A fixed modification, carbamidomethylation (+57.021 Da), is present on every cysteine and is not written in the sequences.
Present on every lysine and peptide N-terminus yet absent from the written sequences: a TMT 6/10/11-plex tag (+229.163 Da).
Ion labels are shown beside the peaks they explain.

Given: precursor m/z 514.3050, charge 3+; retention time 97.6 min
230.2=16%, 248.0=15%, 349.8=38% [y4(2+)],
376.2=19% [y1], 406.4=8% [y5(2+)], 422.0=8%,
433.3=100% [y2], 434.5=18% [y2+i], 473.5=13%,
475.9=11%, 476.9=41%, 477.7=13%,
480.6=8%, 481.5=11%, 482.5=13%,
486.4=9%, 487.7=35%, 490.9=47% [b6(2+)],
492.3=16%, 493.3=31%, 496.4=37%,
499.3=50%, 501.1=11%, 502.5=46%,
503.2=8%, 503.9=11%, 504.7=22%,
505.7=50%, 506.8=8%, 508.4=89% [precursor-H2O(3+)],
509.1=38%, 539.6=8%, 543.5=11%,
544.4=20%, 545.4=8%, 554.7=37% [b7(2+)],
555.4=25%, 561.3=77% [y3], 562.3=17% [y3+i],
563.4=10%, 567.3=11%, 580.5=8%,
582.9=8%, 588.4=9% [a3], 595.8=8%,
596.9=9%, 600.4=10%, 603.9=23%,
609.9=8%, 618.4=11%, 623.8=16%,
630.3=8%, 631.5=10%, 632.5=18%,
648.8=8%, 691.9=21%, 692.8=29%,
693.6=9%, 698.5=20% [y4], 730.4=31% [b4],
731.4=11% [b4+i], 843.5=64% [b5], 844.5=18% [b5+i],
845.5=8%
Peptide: SLWNLHQGK [high]
Mass error: +0.3 ppm | Protein match: Microtubule cross-linking factor 2 (MTCL2, O94964) | Stretches of unproven order: S1-N4

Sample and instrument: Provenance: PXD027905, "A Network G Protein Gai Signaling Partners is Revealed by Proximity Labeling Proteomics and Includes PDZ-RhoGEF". The sample was prepared from Homo sapiens. The proteins underwent trypsin digestion. The spectra come from Orbitrap Fusion, and fragmentation was by CID. Fragment masses are of low resolution, good to about 0.5 m/z.